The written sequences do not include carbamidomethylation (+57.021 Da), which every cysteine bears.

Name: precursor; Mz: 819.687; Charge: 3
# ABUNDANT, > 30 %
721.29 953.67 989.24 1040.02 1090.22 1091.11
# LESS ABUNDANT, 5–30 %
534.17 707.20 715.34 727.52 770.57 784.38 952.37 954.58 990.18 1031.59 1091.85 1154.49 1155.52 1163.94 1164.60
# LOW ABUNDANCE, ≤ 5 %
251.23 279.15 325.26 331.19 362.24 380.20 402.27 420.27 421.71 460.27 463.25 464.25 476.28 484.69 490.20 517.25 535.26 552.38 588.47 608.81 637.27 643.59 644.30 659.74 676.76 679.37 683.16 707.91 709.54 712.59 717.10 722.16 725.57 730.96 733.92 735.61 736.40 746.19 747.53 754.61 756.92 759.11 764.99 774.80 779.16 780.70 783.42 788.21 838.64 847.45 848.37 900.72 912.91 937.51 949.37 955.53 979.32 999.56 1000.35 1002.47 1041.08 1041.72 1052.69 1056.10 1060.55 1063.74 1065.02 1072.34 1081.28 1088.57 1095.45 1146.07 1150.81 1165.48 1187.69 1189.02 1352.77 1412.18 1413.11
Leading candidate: MFTTAPDQVDKEDEDFQESN(-nh3)K
Certainty: medium, 70%
Other contenders: something else (very low, 30%)
Neutral mass: 2456.039 Da
Marked peaks:
331.19,y3
979.32,y8
733.92,y12++
847.45,y14++
953.67,y16++
989.24,y17++
1090.22,y19++
1163.94,y20++
279.15,b2
552.38,b5
999.56,b17++

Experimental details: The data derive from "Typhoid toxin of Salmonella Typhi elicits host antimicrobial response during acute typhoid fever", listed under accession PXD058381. Organism: Homo sapiens. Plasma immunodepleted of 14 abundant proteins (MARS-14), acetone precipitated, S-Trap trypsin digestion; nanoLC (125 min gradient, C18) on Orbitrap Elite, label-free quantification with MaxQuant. Sample details: material: blood plasma, immunodepleted of 14 abundant proteins. Cleaved with trypsin. Spectra from LTQ Orbitrap Elite, fragmentation method CID. Fragment m/z values are accurate only to about 0.5.